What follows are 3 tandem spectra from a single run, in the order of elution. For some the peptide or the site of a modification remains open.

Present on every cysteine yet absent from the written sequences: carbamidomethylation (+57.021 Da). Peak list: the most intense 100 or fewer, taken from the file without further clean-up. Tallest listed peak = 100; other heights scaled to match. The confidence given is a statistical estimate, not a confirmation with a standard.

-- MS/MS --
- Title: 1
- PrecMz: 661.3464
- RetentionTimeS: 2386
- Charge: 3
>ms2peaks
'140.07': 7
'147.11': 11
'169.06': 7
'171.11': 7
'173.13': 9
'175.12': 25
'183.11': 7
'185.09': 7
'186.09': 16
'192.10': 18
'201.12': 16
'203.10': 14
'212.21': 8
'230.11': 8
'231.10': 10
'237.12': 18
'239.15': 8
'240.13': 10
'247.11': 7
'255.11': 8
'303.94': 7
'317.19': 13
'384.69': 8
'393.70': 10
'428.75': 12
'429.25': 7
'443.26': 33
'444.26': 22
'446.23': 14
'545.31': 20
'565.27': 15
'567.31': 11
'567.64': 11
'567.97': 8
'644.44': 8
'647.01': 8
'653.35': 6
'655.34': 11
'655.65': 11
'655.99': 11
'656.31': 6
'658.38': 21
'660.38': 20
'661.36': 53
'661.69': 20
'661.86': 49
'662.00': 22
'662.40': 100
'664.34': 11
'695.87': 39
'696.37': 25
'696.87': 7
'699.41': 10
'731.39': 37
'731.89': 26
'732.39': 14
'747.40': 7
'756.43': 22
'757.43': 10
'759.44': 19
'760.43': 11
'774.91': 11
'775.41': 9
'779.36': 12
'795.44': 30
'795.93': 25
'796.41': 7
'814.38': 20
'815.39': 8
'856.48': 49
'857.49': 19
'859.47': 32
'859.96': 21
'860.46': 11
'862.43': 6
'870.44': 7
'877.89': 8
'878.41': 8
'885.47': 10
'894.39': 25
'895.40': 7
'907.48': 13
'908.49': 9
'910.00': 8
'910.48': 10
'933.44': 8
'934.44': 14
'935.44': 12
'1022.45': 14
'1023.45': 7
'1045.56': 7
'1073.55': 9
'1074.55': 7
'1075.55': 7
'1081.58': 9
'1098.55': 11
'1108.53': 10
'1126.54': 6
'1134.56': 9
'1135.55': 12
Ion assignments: none
Candidate peptides: unassigned

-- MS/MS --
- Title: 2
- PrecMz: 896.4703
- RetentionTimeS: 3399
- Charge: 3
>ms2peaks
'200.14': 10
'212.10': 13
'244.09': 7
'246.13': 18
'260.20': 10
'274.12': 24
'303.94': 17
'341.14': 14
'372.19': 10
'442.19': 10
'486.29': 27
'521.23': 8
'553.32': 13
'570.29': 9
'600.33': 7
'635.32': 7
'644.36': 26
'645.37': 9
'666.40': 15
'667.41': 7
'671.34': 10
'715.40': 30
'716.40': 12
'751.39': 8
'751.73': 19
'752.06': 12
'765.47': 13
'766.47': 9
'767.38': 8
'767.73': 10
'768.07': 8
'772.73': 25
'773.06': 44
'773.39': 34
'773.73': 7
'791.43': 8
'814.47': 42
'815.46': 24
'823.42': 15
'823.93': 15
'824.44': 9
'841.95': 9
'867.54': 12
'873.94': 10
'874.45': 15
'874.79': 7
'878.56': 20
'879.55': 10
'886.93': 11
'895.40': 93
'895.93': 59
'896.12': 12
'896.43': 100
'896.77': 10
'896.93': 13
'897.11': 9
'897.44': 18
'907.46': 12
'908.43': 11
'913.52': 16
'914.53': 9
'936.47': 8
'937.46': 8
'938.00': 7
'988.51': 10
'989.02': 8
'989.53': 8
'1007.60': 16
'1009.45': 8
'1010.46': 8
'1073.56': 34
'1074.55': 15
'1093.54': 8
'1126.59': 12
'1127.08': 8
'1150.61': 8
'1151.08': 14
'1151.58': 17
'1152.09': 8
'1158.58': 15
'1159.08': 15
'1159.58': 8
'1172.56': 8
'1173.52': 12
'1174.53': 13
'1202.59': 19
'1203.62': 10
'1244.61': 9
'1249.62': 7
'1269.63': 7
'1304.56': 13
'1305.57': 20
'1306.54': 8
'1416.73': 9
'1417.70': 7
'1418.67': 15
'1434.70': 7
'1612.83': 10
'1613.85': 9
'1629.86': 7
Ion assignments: 260.20 y2 +LK, 486.29 y4 +PE, 644.36 y6 +GT, 715.40 y7 +A, 814.47 y8 +V, 913.52 y9 +V, 1202.59 y11 +EC, 1416.73 y13 +TL, 200.14 b2 +AK, 600.33 b6, 1073.56 b10, 1612.83 b15, 886.93 b16²⁺ +C, 936.47 b17²⁺ +V, 645.37 y6 13C, 716.40 y7 13C, 914.53 y9 13C, 1613.85 b15 13C
Candidate peptides: {"AKSVDVTEKDPVTLECVVAGTPELK with an M+2 precursor": "firm, 99%"}
Matched intensity: 20%
Protein: Titin (Ttn, A2ASS6)

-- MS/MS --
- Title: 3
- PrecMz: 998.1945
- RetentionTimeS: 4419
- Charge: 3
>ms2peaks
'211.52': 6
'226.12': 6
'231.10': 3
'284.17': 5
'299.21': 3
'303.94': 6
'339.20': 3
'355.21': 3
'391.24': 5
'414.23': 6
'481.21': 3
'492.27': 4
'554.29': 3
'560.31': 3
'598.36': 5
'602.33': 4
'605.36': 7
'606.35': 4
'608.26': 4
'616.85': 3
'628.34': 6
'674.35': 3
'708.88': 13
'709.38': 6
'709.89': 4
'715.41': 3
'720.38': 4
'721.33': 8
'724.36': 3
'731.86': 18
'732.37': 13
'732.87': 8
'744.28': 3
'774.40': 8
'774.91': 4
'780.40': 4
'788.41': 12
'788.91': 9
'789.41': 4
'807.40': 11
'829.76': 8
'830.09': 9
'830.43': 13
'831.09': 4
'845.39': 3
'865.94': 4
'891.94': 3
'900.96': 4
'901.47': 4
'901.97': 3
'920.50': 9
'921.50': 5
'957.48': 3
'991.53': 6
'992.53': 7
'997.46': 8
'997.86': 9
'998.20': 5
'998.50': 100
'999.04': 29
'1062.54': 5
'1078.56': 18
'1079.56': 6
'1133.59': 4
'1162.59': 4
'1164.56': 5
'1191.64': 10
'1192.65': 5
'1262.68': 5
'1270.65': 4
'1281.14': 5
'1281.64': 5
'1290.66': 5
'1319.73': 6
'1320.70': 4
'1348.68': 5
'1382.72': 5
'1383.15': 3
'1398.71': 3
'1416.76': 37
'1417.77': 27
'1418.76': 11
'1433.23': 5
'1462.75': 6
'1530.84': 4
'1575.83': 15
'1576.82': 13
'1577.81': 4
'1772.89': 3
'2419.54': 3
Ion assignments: 284.17 y2 +HK, 355.21 y3 +A, 492.27 y4 +H, 605.36 y5 +L, 720.38 y6 +D, 807.40 y7 +S, 920.50 y8 +L, 991.53 y9 +A, 1078.56 y10 +S, 1191.64 y11 +L, 1262.68 y12 +A, 1319.73 y13 +G, 1416.76 y14 +P, 708.88 y14²⁺, 1382.72 y28²⁺, 299.21 b3 +KVA, 414.23 b4 +D, 598.36 b6 +AL, 560.31 b12²⁺, 674.35 b14²⁺ +LD, 1462.75 b15 +D, 731.86 b15²⁺, 1575.83 b16 +L, 788.41 b16²⁺, 900.96 b19²⁺ +PGA, 1281.14 y26-NH3²⁺, 891.94 b19-H2O²⁺, 992.53 b21-NH3²⁺, 997.86 p³⁺, 226.12 int PGA, 339.20 int LPGA, 481.21 int HLDD, 709.38 y14²⁺ 13C, 709.89 y14²⁺ 13C2, 732.37 b15²⁺ 13C, 732.87 b15²⁺ 13C2, 788.91 b16²⁺ 13C, 789.41 b16²⁺ 13C2, 901.47 b19²⁺ 13C, 901.97 b19²⁺ 13C2, 921.50 y8 13C, 998.20 p³⁺ 13C, 1079.56 y10 13C, 1281.64 y26-NH3²⁺ 13C, 1417.77 y14 13C, 1576.82 b16 13C, 1577.81 b16 13C2
Candidate peptides: {"KVADALANAAGHLDDLPGALSALSDLHAHK with an M+1 precursor": "good, 90%"}
Matched intensity: 53%

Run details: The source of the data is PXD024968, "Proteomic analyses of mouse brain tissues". Sample species: Mus musculus. Proteolysis was carried out with trypsin. Mass spectrometer Q Exactive HF, fragmentation HCD.